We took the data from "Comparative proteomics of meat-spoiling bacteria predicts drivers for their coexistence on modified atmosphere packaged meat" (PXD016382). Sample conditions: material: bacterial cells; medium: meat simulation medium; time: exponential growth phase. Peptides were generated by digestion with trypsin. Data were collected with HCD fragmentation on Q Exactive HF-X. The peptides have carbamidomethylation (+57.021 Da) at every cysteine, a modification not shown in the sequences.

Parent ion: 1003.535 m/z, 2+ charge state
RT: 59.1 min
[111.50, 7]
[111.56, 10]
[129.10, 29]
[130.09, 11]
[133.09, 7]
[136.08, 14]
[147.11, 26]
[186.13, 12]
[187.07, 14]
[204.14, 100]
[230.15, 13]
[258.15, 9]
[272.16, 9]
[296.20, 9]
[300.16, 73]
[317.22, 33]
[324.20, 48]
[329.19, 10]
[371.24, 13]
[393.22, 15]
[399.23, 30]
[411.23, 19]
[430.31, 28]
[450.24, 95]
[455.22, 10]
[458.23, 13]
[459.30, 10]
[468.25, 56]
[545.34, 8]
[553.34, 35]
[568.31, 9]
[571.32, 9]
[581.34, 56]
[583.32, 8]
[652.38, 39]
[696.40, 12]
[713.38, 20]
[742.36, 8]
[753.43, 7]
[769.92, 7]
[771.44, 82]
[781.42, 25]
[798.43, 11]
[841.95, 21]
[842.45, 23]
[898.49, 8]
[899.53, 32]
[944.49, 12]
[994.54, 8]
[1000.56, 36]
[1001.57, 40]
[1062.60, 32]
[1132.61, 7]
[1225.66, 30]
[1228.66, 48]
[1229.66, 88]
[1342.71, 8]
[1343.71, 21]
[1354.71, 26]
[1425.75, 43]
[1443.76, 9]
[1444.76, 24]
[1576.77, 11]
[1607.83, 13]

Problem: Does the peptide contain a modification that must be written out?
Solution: Yes, it has cyclisation to pyroglutamate on the N-terminus.

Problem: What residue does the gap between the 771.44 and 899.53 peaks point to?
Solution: The two peaks differ by 128.09; this matches lysine (K), residue mass 128.09.

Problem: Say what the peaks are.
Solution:
129.10	y1-H2O
130.09	y1-NH3
136.08	Y immonium
147.11	y1
186.13	y2-H2O
204.14	y2
258.15	int ISG
296.20	a3
317.22	y3
324.20	b3
329.19	int SGIA
393.22	b4-H2O
411.23	b4
430.31	y4
450.24	b5-H2O
455.22	int PEDL
468.25	b5
545.34	y5
553.34	a6
568.31	int PEDLI
581.34	b6
652.38	b7
713.38	y12^2+
753.43	y7-H2O
769.92	y13^2+
771.44	y7
781.42	b8
798.43	y14^2+
841.95	y15^2+
842.45	y15^2+ 13C
898.49	y16^2+
899.53	y8
944.49	b9
994.54	precursor-H2O^2+
1062.60	y9
1225.66	y10
1354.71	y11
1425.75	y12
1576.77	b14

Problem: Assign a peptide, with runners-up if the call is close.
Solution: [Gln->pyro-Glu]-QVISGIAEYYKPEDLIGK
Chance of being right: 90%
Lower-ranked matches: none close
Probable second peptide in the scan: GEIVYTNPMPMAELAQLK, 2+, precursor 1003.02. Ions: b2 187.07, b3 300.16, b4 399.23, y9 1000.56, y11 1228.66, y12 1342.71, y13 1443.76